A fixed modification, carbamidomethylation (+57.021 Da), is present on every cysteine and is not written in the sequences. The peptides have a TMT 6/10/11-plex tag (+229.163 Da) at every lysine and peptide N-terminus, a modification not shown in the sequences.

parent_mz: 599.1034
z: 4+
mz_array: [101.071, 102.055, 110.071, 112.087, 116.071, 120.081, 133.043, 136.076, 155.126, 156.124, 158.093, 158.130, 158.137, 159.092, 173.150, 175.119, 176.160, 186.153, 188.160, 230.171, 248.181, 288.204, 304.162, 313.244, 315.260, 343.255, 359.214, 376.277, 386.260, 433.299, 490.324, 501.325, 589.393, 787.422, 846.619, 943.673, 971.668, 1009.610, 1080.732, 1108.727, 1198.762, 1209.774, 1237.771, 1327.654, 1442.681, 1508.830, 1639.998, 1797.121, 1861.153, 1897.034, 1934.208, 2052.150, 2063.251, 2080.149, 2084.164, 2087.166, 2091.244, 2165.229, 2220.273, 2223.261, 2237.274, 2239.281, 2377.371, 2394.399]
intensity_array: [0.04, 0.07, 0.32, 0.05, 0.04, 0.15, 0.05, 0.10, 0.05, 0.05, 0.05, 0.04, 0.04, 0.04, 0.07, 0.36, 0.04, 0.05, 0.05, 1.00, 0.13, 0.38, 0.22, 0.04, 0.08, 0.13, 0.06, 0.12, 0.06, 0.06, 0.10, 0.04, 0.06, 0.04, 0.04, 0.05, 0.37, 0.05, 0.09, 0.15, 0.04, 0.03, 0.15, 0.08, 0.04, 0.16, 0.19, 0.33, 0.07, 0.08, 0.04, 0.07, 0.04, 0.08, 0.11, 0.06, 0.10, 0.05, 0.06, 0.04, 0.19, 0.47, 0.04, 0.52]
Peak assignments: 175.12 -> y_1 +R, 304.16 -> y_2 +E, 343.26 -> b_1 +I, 490.32 -> b_2 +F, 589.39 -> b_3 +V, 158.09 -> y_1-NH3, 315.26 -> a_1, 101.07 -> immonium Q, 102.06 -> immonium E, 112.09 -> immonium R-NH3, 120.08 -> immonium F, 159.09 -> immonium W, 230.17 -> tag ion
Sequences that fit: {"IFVWKGKQANTEER": "90%"}
Matched intensity: 29% | From protein: Gelsolin (GSN, P06396) | Protein's organism: Homo sapiens | Measured neutral mass: 2392.384 Da

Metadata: Species sampled: Homo sapiens. The sample: strain: iPSC line with NKX2-1 GFP and SFTPC tdTomato reporters; material: iPSC-derived alveolar epithelial type 2 cells; genotype: doxycycline-inducible KRAS G12D in AAVS1; extract: whole proteome; tmt mix: doxycycline vs vehicle. The protease here was trypsin. Tandem mass spectra were obtained on Q Exactive HF-X. The peak lists were processed by MaxQuant, which moves fragments of known charge to their 1+ m/z.